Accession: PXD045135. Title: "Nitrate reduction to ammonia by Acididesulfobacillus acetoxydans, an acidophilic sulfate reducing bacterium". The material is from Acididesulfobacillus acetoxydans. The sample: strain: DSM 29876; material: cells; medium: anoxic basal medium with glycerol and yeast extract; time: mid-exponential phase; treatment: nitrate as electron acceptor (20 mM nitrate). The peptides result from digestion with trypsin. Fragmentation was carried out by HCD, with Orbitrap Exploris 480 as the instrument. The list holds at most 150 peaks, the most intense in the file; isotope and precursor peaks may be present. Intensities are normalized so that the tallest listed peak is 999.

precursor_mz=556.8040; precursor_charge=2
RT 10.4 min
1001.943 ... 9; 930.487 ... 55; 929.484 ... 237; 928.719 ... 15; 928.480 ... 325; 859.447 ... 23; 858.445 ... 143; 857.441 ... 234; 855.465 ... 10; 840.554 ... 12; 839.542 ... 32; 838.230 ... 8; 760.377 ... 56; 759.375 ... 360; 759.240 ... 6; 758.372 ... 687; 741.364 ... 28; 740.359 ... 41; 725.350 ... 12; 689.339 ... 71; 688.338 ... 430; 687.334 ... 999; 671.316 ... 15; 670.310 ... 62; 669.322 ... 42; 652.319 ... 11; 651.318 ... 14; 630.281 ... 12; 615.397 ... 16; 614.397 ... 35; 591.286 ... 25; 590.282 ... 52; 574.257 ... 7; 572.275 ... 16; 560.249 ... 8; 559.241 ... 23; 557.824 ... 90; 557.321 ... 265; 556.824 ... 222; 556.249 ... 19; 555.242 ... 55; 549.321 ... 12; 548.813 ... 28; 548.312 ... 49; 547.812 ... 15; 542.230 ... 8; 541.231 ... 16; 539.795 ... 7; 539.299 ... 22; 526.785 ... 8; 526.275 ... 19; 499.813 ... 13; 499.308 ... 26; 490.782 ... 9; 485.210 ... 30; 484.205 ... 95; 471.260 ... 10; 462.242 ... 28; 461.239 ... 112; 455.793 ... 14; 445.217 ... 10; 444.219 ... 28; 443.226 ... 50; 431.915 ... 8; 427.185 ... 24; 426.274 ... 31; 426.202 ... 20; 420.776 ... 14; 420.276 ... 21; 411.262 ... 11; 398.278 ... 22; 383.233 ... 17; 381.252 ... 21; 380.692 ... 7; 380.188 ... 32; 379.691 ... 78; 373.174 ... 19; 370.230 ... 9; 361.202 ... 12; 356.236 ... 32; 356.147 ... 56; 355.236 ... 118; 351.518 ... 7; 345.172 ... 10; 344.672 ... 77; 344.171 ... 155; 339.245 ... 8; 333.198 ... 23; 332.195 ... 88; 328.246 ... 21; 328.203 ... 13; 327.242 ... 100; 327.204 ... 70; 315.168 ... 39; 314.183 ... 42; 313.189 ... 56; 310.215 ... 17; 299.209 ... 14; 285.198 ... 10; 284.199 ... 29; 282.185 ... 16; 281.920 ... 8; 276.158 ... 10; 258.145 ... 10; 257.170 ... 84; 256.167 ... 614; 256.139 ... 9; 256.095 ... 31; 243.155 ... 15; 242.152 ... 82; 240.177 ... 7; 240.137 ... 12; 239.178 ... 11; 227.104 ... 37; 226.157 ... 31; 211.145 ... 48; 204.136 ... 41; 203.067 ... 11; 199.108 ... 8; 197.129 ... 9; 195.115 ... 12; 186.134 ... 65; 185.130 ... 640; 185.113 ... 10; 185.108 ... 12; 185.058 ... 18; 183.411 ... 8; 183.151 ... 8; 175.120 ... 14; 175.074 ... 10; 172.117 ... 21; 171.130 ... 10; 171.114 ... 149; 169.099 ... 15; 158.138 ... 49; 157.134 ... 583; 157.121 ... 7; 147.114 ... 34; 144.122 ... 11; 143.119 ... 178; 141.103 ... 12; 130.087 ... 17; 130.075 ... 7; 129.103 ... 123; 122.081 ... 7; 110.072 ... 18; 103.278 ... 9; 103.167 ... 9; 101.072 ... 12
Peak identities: y1 +K at 147.114 | y2 +G at 204.136 | y3 +Q at 332.195 | y4 +E at 461.239 | y5 +E at 590.282 | y6 +P at 687.334 | y6^2 at 344.171 | y7 +A at 758.372 | y7^2 at 379.691 | y8 +V at 857.441 | y9 +A at 928.480 | b2 +AL at 185.130 | b3 +A at 256.167 | b4 +V at 355.236 | b5 +A at 426.274 | y1-H2O at 129.103 | y1-NH3 at 130.087 | y3-H2O at 314.183 | y3-NH3 at 315.168 | y4-H2O at 443.226 | y5-H2O at 572.275 | y6-H2O at 669.322 | y6-NH3 at 670.310 | y7-H2O at 740.359 | a2 at 157.134 | a4 at 327.242 | a5 at 398.278 | int(AP-CO) at 141.103 | int(AV-CO) at 143.119 | int(AP) at 169.099 | int(AV) at 171.114 | int(PE-CO) at 199.108 | int(PE) at 227.104 | int(AVA) at 242.152 | int(LAV) at 284.199 | int(PEE) at 356.147 | int(APEE) at 427.185 | int(PEEQ) at 484.205 | int(PEEQG) at 541.231 | imm(Q) at 101.072 | int(AV-CO) iso1 at 144.122 | a2 iso1 at 158.138 | int(AV) iso1 at 172.117 | b2 iso1 at 186.134 | int(AVA) iso1 at 243.155 | b3 iso1 at 257.170 | a4 iso1 at 328.246 | y3 iso1 at 333.198 | y6^2 iso1 at 344.672 | y6^2 iso2 at 345.172 | b4 iso1 at 356.236 | y4 iso1 at 462.242 | int(PEEQ) iso1 at 485.210 | int(PEEQG) iso1 at 542.230 | y5 iso1 at 591.286 | y6-NH3 iso1 at 671.316 | y6 iso1 at 688.338 | y6 iso2 at 689.339 | y7-H2O iso1 at 741.364 | y7 iso1 at 759.375 | y7 iso2 at 760.377 | y8 iso1 at 858.445 | y8 iso2 at 859.447 | y9 iso1 at 929.484 | y9 iso2 at 930.487
Best match: ALAVAPEEQGK
Posterior probability: 0.99
Molecular formula: C48H81N13O17
Monoisotopic mass: 1111.5873 Da
Precursor error: +5.5 ppm
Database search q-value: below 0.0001
From protein: GCN5-related N-acetyltransferase = DSM 18033 (DEACI_0344, A0A8S0W9B5)
Residues: 69-79
Protein's organism: Acididesulfobacillus acetoxydans
Precursor neutral mass: 1111.593 Da
Order taken from the database: A1-L2